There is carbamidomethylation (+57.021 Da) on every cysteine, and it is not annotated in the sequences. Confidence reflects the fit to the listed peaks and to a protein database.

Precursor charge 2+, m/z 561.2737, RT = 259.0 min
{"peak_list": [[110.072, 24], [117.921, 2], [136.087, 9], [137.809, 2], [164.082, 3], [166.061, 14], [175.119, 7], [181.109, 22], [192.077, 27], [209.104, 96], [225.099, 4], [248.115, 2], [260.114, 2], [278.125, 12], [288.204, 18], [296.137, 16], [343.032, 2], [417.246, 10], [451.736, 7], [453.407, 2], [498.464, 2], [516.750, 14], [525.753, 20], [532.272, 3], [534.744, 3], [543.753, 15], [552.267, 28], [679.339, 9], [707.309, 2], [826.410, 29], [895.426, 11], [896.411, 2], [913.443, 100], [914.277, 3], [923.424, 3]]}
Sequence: AHSFFDELR, very high
Modified residues: none
Formula: C51H72N14O15
Calculated monoisotopic mass: 1120.5302 Da
Precursor mass error: +2.4 ppm
Cleavages seen: 8 of 8
Measured neutral mass: 1120.533 Da
Order not fixed by the main ion series: none
Fragment matches:
175.119	y1
288.204	y2
417.246	y3
532.272	y4
679.339	y5
826.410	y6
913.443	y7
525.753	y8^2
209.104	b2
296.137	b3
895.426	y7-18
896.411	y7-17
516.750	y8-18^2
278.125	b3-18
181.109	a2
552.267	prec-18^2
225.099	internal HS
110.072	immonium H

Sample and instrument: Biological source: Homo sapiens. Sample conditions: extract: multidrug inhibitor bead kinase enrichment; method: 2 m monolithic silica-C18 column, Q Exactive. Fragmentation type: HCD.